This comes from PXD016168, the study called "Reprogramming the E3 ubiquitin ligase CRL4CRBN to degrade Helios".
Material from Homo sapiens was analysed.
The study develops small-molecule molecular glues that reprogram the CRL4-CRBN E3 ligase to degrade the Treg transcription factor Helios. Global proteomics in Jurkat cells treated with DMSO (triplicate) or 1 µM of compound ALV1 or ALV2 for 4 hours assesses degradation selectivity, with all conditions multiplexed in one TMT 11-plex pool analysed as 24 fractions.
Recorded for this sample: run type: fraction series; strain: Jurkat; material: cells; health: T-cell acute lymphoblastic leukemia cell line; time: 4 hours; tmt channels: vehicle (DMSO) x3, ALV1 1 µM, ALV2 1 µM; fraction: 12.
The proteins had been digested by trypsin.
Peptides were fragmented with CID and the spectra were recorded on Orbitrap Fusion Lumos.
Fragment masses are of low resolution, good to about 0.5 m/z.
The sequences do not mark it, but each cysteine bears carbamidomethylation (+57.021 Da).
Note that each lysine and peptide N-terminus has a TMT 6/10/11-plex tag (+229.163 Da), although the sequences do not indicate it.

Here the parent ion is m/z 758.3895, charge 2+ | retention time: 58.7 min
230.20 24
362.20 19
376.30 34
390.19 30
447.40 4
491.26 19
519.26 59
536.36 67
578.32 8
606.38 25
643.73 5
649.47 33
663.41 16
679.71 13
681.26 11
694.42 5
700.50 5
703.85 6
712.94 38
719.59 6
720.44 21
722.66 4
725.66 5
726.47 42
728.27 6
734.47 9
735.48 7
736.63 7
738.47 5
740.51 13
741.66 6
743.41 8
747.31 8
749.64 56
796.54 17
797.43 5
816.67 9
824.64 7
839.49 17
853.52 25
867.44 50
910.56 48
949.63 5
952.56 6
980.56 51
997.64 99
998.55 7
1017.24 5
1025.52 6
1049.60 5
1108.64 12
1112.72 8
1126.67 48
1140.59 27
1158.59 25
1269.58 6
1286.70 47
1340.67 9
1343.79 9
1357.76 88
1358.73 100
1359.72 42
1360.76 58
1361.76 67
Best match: CESGGFICK
Estimated confidence: secure, 99%
Protein match: Inositol 1,4,5-trisphosphate-gated calcium channel ITPR1 (ITPR1, Q14643)
Residues: 1656-1664
Assigned peaks: 376.30 y(1); 536.36 y(2); 649.47 y(3); 796.54 y(4); 853.52 y(5); 910.56 y(6); 997.64 y(7); 1126.67 y(8); 390.19 b(1); 519.26 b(2); 606.38 b(3); 663.41 b(4); 720.44 b(5); 867.44 b(6); 980.56 b(7); 1140.59 b(8); 1108.64 y(8)-H2O; 362.20 a(1); 491.26 a(2); 578.32 a(3); 839.49 a(6); 952.56 a(7); 749.64 precursor-H2O^2+; 797.43 y(4) M+1; 998.55 y(7) M+1